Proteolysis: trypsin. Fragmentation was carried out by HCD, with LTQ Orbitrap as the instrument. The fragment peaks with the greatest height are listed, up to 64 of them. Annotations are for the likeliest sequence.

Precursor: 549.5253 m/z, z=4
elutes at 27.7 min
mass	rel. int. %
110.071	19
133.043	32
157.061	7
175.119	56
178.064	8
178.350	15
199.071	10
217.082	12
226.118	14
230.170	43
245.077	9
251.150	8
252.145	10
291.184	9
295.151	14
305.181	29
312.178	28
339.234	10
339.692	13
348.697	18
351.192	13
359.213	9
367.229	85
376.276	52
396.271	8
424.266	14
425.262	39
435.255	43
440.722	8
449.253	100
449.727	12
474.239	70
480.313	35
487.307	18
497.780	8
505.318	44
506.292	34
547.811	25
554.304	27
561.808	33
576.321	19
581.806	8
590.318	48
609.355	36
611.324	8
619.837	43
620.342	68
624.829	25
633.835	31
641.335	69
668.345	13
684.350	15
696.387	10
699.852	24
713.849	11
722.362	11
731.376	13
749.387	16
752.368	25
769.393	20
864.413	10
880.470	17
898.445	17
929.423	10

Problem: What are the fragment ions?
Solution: b6^2 at 449.253, b2 at 474.239, y5 at 641.335, y1 at 175.119, b9^2 at 590.318, tag ion at 230.170, y3 at 425.262, b8^2 at 561.808, immonium C(cam) at 133.043, b10^2 at 633.835, y2 at 312.178, y4 at 554.304, y6-NH3 at 752.368, b10-H2O^2 at 624.829, y6 at 769.393, immonium H at 110.071, b6-NH3 at 880.470, b4-NH3 at 684.350, internal ARPV at 424.266, internal PQ at 226.118, y2-NH3 at 295.151, b4^2 at 351.192, internal SE at 217.082, b11^2 at 713.849, internal SE-H2O at 199.071, y7 at 929.423, b1 at 359.213, b9-NH3^2 at 581.806, b7^2 at 497.780, internal LH at 251.150

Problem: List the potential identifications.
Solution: [TMT6plex]-EDARPVPQGSC[Carbamidomethyl]QSELHR
Probability correct: 99%